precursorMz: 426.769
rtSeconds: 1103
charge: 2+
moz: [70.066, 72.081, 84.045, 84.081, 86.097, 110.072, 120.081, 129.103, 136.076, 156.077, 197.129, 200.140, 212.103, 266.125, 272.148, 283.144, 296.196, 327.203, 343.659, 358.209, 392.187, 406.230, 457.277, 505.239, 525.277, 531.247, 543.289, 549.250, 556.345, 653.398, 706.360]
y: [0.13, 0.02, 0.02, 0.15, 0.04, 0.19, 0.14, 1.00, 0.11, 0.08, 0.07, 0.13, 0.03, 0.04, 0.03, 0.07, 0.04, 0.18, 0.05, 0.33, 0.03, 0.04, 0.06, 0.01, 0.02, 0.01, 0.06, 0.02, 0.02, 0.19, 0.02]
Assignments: 358.209 y3 | 457.277 y4 | 556.345 y5 | 653.398 y6 | 327.203 y6^2 | 200.140 b2 | 129.103 y1-H2O | 296.196 PVV internal | 70.066 Imm-P | 72.081 Imm-V | 84.081 Imm-K-NH3
Peptide candidates:
#1 AKPVVPNK (very strong)
Monoisotopic mass: 851.5229 Da
Matched intensity: 68%
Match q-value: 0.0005
Protein's organism: Mus musculus
Neutral mass: 851.523 Da

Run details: The sample is from Mus musculus. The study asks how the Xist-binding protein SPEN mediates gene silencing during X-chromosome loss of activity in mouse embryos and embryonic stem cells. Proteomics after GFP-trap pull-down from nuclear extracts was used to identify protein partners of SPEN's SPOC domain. The sample: material: nuclear extract; extract: GFP-trap immunoprecipitate. Digestion protease: trypsin. Fragmentation was carried out by HCD, with Q Exactive HF-X as the instrument.